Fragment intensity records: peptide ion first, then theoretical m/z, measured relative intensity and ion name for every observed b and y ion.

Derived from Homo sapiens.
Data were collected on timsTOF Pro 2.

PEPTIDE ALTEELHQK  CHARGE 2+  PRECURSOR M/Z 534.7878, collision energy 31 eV
peak(922.463, 50) [b(8)] peak(884.447, 100) [y(7)]
peak(794.404, 38) [b(7)] peak(783.400, 57) [y(6)]
peak(654.357, 48) [y(5)] peak(525.314, 73) [y(4)]
peak(412.230, 59) [y(3)] peak(275.171, 76) [y(2)]

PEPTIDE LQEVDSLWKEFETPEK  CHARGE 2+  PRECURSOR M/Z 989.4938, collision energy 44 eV
peak(1605.780, 75) [b(13)] peak(1504.732, 73) [b(12)]
peak(1228.621, 53) [b(10)] peak(1007.504, 97) [y(8)]
peak(971.483, 75) [b(8)] peak(879.409, 74) [y(7)]
peak(603.298, 93) [y(5)] peak(585.288, 100) [b(5)]
peak(474.256, 54) [y(4)] peak(373.208, 68) [y(3)]
peak(371.193, 58) [b(3)]

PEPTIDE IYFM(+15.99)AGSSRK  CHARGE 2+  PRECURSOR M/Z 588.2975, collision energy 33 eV
peak(1062.504, 7) [y(9)] peak(899.440, 83) [y(8)]
peak(752.372, 64) [y(7)] peak(605.337, 100) [y(6)]
peak(534.299, 72) [y(5)] peak(277.155, 71) [b(2)]

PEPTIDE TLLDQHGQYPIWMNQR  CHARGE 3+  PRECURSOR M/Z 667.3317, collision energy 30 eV
peak(1292.620, 11) [y(10)] peak(1266.648, 4) [b(11)]
peak(1056.511, 29) [b(9)] peak(949.970, 33) [y(15)++]
peak(944.477, 91) [y(7)] peak(893.448, 18) [b(8)]
peak(893.428, 58) [y(14)++] peak(847.424, 17) [y(6)]
peak(836.886, 40) [y(13)++] peak(792.387, 20) [b(13)++]
peak(779.373, 54) [y(12)++] peak(734.340, 100) [y(5)]
peak(726.867, 51) [b(12)++] peak(715.343, 48) [y(11)++]
peak(633.828, 37) [b(11)++] peak(577.285, 60) [b(10)++]
peak(554.274, 41) [y(8)++] peak(548.261, 20) [y(4)]
peak(528.759, 46) [b(9)++] peak(472.742, 47) [y(7)++]
peak(447.227, 64) [b(8)++] peak(443.250, 32) [b(4)]
peak(417.220, 42) [y(3)] peak(367.674, 59) [y(5)++]